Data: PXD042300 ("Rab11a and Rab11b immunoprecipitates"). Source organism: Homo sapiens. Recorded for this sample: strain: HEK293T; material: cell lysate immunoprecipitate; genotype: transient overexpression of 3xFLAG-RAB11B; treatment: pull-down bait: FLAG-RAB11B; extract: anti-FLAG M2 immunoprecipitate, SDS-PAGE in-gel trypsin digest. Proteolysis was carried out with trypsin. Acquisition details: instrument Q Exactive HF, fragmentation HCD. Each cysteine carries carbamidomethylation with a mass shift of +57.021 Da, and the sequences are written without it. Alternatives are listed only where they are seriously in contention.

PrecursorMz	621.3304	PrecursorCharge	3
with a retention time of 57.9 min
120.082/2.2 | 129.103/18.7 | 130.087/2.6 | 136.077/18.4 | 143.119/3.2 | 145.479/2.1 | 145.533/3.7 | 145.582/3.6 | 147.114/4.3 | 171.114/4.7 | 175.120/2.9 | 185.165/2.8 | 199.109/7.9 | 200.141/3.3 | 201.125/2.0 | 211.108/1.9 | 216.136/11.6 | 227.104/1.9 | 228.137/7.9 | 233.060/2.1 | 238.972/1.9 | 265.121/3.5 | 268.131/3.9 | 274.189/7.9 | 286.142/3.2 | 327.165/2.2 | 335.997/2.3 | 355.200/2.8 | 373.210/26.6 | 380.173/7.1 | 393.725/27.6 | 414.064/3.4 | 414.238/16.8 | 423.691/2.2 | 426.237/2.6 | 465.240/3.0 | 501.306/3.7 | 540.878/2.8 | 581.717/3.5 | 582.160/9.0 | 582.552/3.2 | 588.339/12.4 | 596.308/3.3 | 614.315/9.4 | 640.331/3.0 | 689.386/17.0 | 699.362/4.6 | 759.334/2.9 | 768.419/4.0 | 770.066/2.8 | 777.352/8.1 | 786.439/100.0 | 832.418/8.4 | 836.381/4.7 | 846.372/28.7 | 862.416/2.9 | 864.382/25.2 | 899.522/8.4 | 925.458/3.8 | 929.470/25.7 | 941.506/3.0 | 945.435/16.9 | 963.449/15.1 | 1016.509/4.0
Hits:
  TPLSQSM[+31.9898]SVLPTSKPEK (fairly confident, 85%)
  none of these (doubtful, 15%)
Calculated mass: 1860.9503 Da
Matched intensity: 71%
Cleavages seen: 11 of 16
Protein: Rab11 family-interacting protein 1 (RAB11FIP1, Q6WKZ4)
Position in protein: 229-245
Species: Homo sapiens
Precursor neutral mass: 1860.969 Da
Peak identities:
129.103 → y1-H2O
130.087 → y1-NH3
147.114 → y1
171.114 → a2
199.109 → b2
201.125 → internal LS
216.136 → internal SK
227.104 → internal PE
268.131 → internal PTS-H2O
286.142 → internal PTS
355.200 → y3-H2O
373.210 → y3
393.725 → y7²⁺
414.238 → internal PTSK
426.237 → internal PLSQ
501.306 → y4
588.339 → y5
596.308 → b6-H2O
614.315 → b6
640.331 → internal PTSKPE
689.386 → y6
759.334 → b7-H2O
777.352 → b7
786.439 → y7
836.381 → a8
846.372 → b8-H2O
864.382 → b8
899.522 → y8
945.435 → b9-H2O
963.449 → b9